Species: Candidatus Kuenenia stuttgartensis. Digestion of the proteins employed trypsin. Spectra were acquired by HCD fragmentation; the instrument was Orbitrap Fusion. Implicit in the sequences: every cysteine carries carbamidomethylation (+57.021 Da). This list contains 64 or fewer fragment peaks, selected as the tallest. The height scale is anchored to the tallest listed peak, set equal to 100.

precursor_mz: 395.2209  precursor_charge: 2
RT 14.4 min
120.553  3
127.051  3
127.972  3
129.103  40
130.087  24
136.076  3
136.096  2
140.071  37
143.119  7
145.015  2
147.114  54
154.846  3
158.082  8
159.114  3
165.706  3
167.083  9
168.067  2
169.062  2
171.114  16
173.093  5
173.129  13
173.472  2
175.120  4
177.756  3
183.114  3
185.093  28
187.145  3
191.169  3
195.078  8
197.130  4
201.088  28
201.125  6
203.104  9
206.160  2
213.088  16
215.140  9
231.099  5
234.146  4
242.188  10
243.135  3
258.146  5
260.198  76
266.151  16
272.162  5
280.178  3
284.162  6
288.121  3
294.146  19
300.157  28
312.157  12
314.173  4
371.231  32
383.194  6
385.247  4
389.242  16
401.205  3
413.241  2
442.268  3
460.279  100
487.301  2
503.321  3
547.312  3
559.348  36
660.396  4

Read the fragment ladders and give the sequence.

The precursor's neutral mass is 788.427 Da, given m/z 395.2209 and charge 2+.

Beginning at water plus a proton (19.018), read the y ions from the C-terminus:
y1 147.114: +128.096 = K
y2 260.198: +113.084 = L/I
y3 389.242: +129.044 = E
y4 460.279: +71.037 = A
y5 559.348: +99.069 = V
y6 660.396: +101.048 = T
From: last y ion; to: whole peptide (MH+); difference: 129.04 = E

b series, N-terminal end first, starting from the mass of a proton (1.007):
b2 231.099: +230.092 = a gap that could be E + T, or M + V
b4 401.205: +170.106 = a gap that could be A + V, or G + L/I
From the last b ion to the whole peptide (MH+, less water): 370.22 = an unread stretch

The peptide in the match is ETVAEIK, at 788.428 Da by calculation. The ladders do not distinguish L from I.

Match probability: 99%
What each peak is: y1-H2O (129.10), y1-NH3 (130.09), int. VA-CO (143.12), y1 (147.11), int. VA (171.11), int. AE-CO (173.09), int. TV-CO (173.13), int. TV-H2O (183.11), int. AE (201.09), int. TV (201.13), a2 (203.10), b2-H2O (213.09), int. EI-CO (215.14), b2 (231.10), y2-H2O (242.19), int. EI (243.14), y2 (260.20), int. TVA (272.16), y5^2 (280.18), int. VAE (300.16), b3-H2O (312.16), int. AEI (314.17), y3-H2O (371.23), b4-H2O (383.19), y3 (389.24), b4 (401.21), int. VAEI (413.24), y4-H2O (442.27), y4 (460.28), y5 (559.35), y6 (660.40)